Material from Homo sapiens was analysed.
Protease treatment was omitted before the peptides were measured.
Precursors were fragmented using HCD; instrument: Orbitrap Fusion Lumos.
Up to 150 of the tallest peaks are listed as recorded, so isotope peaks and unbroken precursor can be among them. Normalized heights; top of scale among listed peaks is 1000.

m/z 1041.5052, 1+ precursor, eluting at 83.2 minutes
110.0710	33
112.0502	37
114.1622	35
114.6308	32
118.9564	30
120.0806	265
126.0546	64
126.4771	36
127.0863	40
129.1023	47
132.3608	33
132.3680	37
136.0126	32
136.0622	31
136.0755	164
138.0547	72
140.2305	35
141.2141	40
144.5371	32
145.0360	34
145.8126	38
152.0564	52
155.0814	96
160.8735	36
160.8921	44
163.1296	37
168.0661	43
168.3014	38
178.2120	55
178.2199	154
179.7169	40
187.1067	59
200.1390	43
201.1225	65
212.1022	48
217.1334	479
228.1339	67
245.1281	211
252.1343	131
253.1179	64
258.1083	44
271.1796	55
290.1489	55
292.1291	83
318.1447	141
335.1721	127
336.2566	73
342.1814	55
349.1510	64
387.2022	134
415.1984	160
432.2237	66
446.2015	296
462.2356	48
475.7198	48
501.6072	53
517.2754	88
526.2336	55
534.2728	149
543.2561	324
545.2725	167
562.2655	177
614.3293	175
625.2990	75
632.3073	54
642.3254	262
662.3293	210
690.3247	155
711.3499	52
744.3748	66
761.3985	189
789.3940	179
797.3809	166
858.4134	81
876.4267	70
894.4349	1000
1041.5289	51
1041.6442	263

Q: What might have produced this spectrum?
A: FPPGYQVSF [0.99]

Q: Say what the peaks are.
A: 253.1179 -> y2, 797.3809 -> y7, 894.4349 -> y8, 245.1281 -> b2, 342.1814 -> b3, 562.2655 -> b5, 690.3247 -> b6, 789.3940 -> b7, 876.4267 -> b8, 462.2356 -> y4-H2O, 625.2990 -> y5-H2O, 858.4134 -> b8-H2O, 217.1334 -> a2, 534.2728 -> a5, 662.3293 -> a6, 761.3985 -> a7, 252.1343 -> PPG internal, 318.1447 -> PGY internal, 349.1510 -> GYQ internal, 415.1984 -> PPGY internal, 446.2015 -> PGYQ internal, 543.2561 -> PPGYQ internal, 545.2725 -> PGYQV internal, 632.3073 -> PGYQVS internal, 642.3254 -> PPGYQV internal, 120.0806 -> imm F, 136.0755 -> imm Y

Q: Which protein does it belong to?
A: Low affinity immunoglobulin gamma Fc region receptor III-A (FCGR3A, P08637), residues 203 to 211.